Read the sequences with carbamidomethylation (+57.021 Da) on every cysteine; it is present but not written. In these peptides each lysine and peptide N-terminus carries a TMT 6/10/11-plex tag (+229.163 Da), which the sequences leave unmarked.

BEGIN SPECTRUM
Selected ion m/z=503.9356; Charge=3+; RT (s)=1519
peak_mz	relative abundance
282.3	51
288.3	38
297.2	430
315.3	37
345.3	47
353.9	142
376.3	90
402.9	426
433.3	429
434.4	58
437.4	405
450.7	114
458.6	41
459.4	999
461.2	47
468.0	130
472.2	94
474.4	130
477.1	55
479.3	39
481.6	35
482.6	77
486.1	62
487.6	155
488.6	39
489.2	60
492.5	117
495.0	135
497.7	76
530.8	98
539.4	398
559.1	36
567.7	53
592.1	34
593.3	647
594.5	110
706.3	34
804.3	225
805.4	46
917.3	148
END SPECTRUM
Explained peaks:
- y1 +K, 376.3
- y2 +G, 433.3
- y3 +C, 593.3
- y3(2+), 297.2
- y4 +L, 706.3
- y4(2+), 353.9
- b2 +CA, 461.2
- b6, 804.3
- b6(2+), 402.9
- b7 +L, 917.3
- b7(2+), 459.4
- b8(2+) +C, 539.4
- b9(2+) +G, 567.7
- b7-H2O(2+) or b7-NH3(2+), 450.7
- y2 13C, 434.4
- b6 13C, 805.4
Top candidate: CATGNALCGK (confidence 0.99)
Modified residues: only the fixed ones
Molecular formula: C56[13C]8H110N16[15N]2O19S2
Monoisotopic mass: 1508.7845 Da
Precursor error: +0.3 ppm
Backbone bonds with an ion: 5 of 9
Protein: Disintegrin and metalloproteinase domain-containing protein 9 (ADAM9, Q13443)
Neutral mass: 1508.785 Da
Stretches of unproven order: C1-A2, T3-A6

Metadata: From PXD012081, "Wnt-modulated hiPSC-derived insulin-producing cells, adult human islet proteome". The specimen is from Homo sapiens. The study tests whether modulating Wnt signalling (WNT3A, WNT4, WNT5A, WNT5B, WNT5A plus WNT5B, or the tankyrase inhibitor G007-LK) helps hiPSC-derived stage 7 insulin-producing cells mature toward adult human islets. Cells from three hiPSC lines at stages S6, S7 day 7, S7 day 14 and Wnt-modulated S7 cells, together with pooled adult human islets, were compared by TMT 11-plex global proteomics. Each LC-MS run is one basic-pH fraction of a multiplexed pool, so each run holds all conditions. Sample conditions: run type: fraction series; material: hiPSC-derived pancreatic endocrine cells and adult pancreatic islets (mixed in TMT pool); extract: basic pH reversed-phase peptide fraction. Digestion protease: trypsin. Fragmentation: CID; instrument: Orbitrap Fusion. Expect fragment mass errors of up to 0.5 m/z.